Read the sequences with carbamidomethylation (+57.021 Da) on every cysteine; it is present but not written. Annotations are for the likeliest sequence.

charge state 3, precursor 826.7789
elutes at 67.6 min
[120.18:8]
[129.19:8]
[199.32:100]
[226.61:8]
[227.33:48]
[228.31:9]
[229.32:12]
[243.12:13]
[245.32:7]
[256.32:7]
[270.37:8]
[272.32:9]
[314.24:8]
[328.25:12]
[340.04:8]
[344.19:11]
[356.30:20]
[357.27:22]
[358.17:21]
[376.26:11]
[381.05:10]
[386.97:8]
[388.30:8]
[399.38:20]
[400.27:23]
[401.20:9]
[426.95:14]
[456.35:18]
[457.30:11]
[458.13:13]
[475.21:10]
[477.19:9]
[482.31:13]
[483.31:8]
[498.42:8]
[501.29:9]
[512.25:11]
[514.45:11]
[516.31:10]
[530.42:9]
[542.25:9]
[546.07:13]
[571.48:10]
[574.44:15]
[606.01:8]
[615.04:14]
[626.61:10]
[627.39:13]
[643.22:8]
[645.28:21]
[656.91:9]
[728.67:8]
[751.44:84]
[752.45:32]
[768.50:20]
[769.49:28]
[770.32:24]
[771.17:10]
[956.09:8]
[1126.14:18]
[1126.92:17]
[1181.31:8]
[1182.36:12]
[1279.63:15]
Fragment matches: 388.30 -> y3+ | 751.44 -> y6+ | 376.26 -> y6++ | 1126.14 -> y20++ | 227.33 -> b2+ | 356.30 -> b3+ | 643.22 -> b6+ | 129.19 -> y1-H2O+ | 199.32 -> a2+ | 1279.63 -> y11+ or b12-H2O+ | 752.45 -> y6+ isotope
Candidate: LIEESAIDEVVVTNTIPHEIQK via the M+1 peak - very low

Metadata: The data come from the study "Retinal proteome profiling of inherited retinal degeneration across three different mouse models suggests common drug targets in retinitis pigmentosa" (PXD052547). The origin of the sample is Mus musculus. Digestion: trypsin. Fragment spectra were generated by HCD and measured on Orbitrap Fusion Lumos. MS2 resolution: low (0.5 m/z tolerance).